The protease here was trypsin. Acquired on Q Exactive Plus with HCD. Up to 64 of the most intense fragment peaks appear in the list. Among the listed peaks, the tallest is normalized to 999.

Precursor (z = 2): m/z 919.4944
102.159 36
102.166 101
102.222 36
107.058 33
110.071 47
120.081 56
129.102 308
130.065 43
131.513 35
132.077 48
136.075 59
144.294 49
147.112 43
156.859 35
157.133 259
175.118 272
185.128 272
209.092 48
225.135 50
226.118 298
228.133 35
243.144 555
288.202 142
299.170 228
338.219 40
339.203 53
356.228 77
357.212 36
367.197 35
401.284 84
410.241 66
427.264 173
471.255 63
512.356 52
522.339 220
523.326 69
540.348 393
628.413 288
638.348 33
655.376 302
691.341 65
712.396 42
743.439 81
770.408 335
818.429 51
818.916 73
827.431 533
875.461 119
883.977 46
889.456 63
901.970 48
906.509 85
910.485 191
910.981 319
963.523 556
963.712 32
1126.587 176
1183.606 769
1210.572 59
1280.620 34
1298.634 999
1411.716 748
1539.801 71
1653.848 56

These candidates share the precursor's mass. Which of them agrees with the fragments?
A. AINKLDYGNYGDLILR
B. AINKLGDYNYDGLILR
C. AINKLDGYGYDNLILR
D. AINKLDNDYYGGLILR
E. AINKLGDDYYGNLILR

Option C.

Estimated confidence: 99%
Explained peaks: 175.12 y1; 288.20 y2; 401.28 y3; 628.41 y5; 743.44 y6; 906.51 y7; 963.52 y8; 1126.59 y9; 1183.61 y10; 1298.63 y11; 1411.72 y12; 1539.80 y13; 770.41 y13(2+); 1653.85 y14; 827.43 y14(2+); 883.98 y15(2+); 185.13 b2; 299.17 b3; 427.26 b4; 540.35 b5; 655.38 b6; 712.40 b7; 875.46 b8; 1210.57 b11; 1280.62 y11-H2O; 818.43 y14-H2O(2+); 818.92 y14-NH3(2+); 410.24 b4-NH3; 522.34 b5-H2O; 523.33 b5-NH3; 638.35 b6-NH3; 157.13 a2; 512.36 a5; 910.49 parent-H2O(2+); 910.98 parent-NH3(2+); 228.13 internal-IN; 243.14 internal-NK; 356.23 internal-INK; 357.21 internal-KLD; 471.26 internal-NKLD; 136.08 immonium Y